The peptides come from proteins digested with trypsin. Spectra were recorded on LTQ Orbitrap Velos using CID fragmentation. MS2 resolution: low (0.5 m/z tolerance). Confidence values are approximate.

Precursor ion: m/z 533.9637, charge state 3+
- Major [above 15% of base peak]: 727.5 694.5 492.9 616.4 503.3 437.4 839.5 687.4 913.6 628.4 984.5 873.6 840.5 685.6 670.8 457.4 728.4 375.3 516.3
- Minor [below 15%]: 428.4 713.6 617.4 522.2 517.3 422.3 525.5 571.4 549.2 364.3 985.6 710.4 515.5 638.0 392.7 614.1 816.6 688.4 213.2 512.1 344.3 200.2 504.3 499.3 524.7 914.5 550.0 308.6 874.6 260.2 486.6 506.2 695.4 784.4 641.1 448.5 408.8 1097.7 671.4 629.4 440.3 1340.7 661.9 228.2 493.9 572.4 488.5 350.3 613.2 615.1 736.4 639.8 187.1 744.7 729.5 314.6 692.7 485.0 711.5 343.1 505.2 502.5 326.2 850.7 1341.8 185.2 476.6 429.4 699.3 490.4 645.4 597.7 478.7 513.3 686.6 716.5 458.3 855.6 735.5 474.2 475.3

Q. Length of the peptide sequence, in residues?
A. 15 residues in total.

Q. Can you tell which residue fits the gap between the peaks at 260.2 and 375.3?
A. The distance between the peaks is 115.1, which fits the residue mass of aspartate (D), 115.0.

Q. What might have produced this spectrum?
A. IVINMGVGEAIQDIK
ID confidence: confident, 99%
Runners-up: -

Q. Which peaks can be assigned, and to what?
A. b7 or b14²⁺ 727.5; y13²⁺ 694.5; b10²⁺ 492.9; y5 616.4; y4 503.3; y8²⁺ 437.4; y6 687.4; b9 913.6; b6 628.4; b10 984.5; y8 873.6; y13-H2O²⁺ 685.6; b13²⁺ 670.8; b9²⁺ 457.4; y3 375.3; y8-H2O²⁺ 428.4; y5 M+1 617.4; b4-H2O 422.3; b5 571.4; b11²⁺ 549.2; b7²⁺ 364.3; b10 M+1 985.6; b7-NH3 710.4; y10²⁺ 515.5; y12²⁺ 638.0; b8²⁺ 392.7; y7 816.6; y6 M+1 688.4; b2 213.2; y6²⁺ 344.3; y4 M+1 504.3; b9 M+1 914.5; y8 M+1 874.6; y2 260.2; b8 784.4; y7²⁺ 408.8; b11 1097.7; b6 M+1 629.4; b4 440.3; b13 1340.7; b5 M+1 572.4; b7-NH3 M+1 711.5; b3 326.2; b13 M+1 1341.8; a2 185.2; y8-H2O 855.6

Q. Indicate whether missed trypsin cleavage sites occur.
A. None.